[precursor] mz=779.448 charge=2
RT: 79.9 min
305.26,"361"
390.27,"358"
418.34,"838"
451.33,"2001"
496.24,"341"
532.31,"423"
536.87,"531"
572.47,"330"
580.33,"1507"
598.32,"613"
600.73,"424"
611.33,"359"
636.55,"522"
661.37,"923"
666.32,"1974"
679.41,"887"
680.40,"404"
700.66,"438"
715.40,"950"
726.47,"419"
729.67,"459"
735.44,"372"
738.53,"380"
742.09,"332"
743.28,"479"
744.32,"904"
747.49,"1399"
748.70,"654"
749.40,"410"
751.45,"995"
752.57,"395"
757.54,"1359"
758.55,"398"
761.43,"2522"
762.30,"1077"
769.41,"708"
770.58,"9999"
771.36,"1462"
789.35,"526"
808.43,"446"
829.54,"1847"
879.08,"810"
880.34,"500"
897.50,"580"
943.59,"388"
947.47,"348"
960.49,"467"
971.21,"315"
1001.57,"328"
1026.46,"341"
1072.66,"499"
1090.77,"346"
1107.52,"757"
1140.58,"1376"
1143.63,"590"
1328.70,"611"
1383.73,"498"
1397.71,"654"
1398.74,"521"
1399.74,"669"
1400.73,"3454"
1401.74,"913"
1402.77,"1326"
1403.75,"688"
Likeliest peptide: [TMTpro]-LNEQGNFK[TMTpro] (99%)
Mods: a TMTpro tag on the N-terminus and a TMTpro tag on K8 | Calculated monoisotopic mass: 1556.8808 Da | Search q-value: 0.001 | Protein match: E3 ubiquitin-protein ligase RBBP6 (RBBP6, Q7Z6E9) | Protein positions: 1434-1441 | Residues whose order the peaks leave open: G5-N6
Fragment assignments: 770.58 is precursor-H2O 2+; 761.43 is a4; 451.33 is y1; 829.54 is b5-NH3; 580.33 is y2-H2O; 1140.58 is y7; 751.45 is y4-H2O; 661.37 is b3; 418.34 is b1; 1107.52 is b7; 769.41 is y4; 598.32 is y2; 897.50 is y5; 789.35 is b4; 960.49 is b6; 532.31 is b2; 752.57 is y4-H2O 13C; 943.59 is b6-NH3; 390.27 is a1; 1026.46 is y6

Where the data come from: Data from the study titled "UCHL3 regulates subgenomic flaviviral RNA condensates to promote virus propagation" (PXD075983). Organism: Homo sapiens. Sample details: strain: HEK293; material: streptavidin pulldown of cell lysate; extract: biotinylated proteins (BASU proximity labelling, streptavidin enrichment); mixed conditions: ZIKV sfRNA-BoxB or control RNA motif, Zika virus or mock infection. Protease for the digest: trypsin. How were the spectra acquired? On Q Exactive HF, using CID. MS2 resolution: low (0.5 m/z tolerance).